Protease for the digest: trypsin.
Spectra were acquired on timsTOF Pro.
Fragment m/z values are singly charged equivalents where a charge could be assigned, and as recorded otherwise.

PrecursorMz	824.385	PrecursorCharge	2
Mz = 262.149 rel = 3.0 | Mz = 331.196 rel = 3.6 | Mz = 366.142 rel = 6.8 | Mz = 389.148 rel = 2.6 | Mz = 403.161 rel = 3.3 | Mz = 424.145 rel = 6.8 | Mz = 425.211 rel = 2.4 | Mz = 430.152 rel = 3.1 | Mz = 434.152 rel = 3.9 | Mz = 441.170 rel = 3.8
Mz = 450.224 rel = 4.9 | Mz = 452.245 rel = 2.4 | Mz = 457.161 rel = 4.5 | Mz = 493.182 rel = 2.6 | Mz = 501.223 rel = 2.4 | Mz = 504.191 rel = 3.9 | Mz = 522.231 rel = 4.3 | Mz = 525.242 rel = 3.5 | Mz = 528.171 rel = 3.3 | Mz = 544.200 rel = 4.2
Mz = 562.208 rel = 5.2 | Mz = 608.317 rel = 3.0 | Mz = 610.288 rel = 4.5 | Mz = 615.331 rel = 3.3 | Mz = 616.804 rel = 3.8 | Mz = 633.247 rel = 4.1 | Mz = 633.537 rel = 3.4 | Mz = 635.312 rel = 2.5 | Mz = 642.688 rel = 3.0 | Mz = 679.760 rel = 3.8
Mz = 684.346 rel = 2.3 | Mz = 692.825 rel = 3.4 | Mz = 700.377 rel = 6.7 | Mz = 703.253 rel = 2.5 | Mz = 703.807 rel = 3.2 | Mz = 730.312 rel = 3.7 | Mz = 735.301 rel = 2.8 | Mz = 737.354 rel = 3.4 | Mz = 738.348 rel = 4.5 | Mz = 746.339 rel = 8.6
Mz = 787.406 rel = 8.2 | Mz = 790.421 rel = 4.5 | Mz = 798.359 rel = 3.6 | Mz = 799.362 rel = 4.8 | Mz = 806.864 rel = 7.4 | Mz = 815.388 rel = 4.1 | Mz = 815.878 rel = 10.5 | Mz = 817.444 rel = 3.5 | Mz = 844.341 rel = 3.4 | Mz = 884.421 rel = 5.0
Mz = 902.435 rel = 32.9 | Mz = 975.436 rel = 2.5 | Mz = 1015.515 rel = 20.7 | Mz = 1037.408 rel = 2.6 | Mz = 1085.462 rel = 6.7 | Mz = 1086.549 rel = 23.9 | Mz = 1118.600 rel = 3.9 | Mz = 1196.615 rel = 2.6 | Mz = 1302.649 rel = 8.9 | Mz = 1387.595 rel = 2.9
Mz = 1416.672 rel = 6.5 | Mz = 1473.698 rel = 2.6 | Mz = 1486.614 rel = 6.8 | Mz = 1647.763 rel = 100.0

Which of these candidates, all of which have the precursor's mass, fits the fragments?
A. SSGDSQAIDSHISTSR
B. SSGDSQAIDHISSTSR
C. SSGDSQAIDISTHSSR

The answer is A. In terms of matched b and y ions, the counts are 15 for A, 13 for B and 12 for C.

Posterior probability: 0.99
Identified fragments: 1647.763 (precursor+), 902.435 (y8+), 1086.549 (y10+), 1015.515 (y9+), 815.878 (precursor-NH3++), 746.339 (b8+), 787.406 (y7+), 700.377 (y6+), 1085.462 (b11+), 1416.672 (y13+), 562.208 (b6+), 884.421 (y8-H2O+), 450.224 (y4+), 544.200 (b6-H2O+), 633.247 (b7+), 815.388 (precursor-H2O++), 434.152 (b5+), 737.354 (y14++), 844.341 (b9-NH3+), 262.149 (y2+), 1196.615 (y11-H2O+), 1473.698 (y14+), 425.211 (internal SHIS)